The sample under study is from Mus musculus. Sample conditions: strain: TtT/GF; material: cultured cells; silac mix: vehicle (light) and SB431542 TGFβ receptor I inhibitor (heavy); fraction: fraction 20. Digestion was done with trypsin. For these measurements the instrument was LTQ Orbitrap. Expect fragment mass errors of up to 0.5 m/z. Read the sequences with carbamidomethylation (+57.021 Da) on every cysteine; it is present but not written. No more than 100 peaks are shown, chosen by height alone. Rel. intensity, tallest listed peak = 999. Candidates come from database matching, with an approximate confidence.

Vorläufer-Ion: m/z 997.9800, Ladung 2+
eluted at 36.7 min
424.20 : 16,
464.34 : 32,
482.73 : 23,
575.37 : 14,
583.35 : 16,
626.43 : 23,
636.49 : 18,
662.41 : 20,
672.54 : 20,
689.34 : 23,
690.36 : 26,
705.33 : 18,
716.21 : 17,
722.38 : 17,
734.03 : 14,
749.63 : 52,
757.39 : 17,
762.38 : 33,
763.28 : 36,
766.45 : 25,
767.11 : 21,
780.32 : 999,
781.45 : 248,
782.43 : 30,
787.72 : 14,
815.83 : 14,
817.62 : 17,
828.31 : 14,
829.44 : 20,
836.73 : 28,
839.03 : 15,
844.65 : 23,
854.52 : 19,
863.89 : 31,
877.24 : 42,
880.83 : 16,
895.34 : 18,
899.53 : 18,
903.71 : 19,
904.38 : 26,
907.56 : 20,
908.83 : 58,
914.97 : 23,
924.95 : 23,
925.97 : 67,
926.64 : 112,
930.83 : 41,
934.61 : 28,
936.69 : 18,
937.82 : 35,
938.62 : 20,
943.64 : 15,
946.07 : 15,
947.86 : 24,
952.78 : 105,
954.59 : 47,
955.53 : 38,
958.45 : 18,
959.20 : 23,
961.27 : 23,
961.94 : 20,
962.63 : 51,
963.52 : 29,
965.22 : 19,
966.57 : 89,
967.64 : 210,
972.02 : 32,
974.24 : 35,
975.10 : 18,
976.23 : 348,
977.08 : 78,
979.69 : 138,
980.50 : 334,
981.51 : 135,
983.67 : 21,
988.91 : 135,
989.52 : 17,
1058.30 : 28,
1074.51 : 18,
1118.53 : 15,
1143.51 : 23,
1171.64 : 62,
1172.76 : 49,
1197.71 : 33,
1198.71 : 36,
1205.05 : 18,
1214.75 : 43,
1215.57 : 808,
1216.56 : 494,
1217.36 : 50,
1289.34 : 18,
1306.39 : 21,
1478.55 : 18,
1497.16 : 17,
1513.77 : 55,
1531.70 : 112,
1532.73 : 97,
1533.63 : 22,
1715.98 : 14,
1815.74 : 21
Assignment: TSLR[+6.0201]PQTFYDGSHCSAR[+6.0201]
Conf.: high
Lower-ranked matches: n/a
PTMs: a heavy SILAC label on R4 and a heavy SILAC label on R17
Formula: C71[13C]12H127N27O28S
Intensity explained: 48%
Source protein: S-methyl-5'-thioadenosine phosphorylase (Mtap, Q9CQ65)
Position in protein: 117-133
Organism: Mus musculus
Neutral mass: 1993.945 Da
Assigned peaks: 464.34 = b4; 689.34 = b6; 763.28 = y7-NH3; 766.45 = y13 2+; 780.32 = y7; 781.45 = y7 isotope; 877.24 = y8-H2O; 988.91 = p-H2O 2+; 1058.30 = y9; 1197.71 = b10-H2O; 1198.71 = b10-NH3; 1215.57 = b10; 1216.56 = b10 isotope; 1513.77 = y13-H2O; 1531.70 = y13; 1532.73 = y13 isotope